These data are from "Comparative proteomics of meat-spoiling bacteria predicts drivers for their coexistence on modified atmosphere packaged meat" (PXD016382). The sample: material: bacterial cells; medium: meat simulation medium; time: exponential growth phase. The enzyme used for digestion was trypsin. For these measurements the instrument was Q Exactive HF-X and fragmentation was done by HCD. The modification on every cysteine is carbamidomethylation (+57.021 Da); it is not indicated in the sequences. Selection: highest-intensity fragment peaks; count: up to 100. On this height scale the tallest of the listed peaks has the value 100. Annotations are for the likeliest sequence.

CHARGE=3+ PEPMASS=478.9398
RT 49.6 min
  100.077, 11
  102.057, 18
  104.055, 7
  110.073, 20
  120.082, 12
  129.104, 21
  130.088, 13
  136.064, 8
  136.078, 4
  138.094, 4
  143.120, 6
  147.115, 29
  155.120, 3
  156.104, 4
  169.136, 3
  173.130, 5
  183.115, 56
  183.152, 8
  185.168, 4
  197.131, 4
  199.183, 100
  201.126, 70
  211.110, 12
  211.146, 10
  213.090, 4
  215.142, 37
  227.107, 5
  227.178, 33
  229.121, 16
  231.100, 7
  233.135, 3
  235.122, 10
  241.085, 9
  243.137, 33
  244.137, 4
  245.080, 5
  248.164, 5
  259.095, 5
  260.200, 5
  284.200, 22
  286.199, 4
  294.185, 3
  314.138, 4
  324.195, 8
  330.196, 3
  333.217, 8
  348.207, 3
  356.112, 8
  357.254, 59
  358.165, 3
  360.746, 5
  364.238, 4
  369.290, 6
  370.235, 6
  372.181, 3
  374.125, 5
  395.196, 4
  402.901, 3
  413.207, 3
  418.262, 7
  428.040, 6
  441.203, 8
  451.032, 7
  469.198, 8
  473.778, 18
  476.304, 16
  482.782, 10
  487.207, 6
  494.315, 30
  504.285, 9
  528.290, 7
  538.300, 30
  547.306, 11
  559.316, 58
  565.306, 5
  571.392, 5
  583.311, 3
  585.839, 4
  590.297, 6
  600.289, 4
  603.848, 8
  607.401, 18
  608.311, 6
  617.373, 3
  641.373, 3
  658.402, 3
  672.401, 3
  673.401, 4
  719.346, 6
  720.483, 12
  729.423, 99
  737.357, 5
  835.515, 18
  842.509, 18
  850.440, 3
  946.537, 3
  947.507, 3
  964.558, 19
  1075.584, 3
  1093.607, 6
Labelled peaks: 147.115 y1 | 260.200 y2 | 357.254 y3 | 494.315 y4 | 607.401 y5 | 720.483 y6 | 360.746 y6++ | 835.515 y7 | 418.262 y7++ | 964.558 y8 | 482.782 y8++ | 1093.607 y9 | 547.306 y9++ | 603.848 y10++ | 402.901 y10+++ | 229.121 b2 | 129.104 y1-H2O | 130.088 y1-NH3 | 476.304 y4-H2O | 473.778 y8-H2O++ | 1075.584 y9-H2O | 538.300 y9-H2O++ | 211.110 b2-H2O | 324.195 b3-H2O | 102.057 a1 | 201.126 a2 | 348.207 int IHP | 356.112 int EED-H2O | 358.165 int EDL | 364.238 int LIH | 372.181 int LEE | 374.125 int EED | 487.207 int LEED | 110.073 imm. H
Suggested sequence: EVLEEDLIHPLK - firm
PTMs: none
Chemical formula: C65H107N15O21
Error: +14.6 ppm
Explained intensity: 41%
Bonds covered: 10 of 11
Organism: Carnobacterium maltaromaticum
Neutral mass: 1433.798 Da
Likely interfering peptide: LLGLPESVK (2+, m/z 478.30): 227.178 b2 | 284.200 b3 | 333.217 y3 | 559.316 y5 | 672.401 y6 | 729.423 y7 | 842.509 y8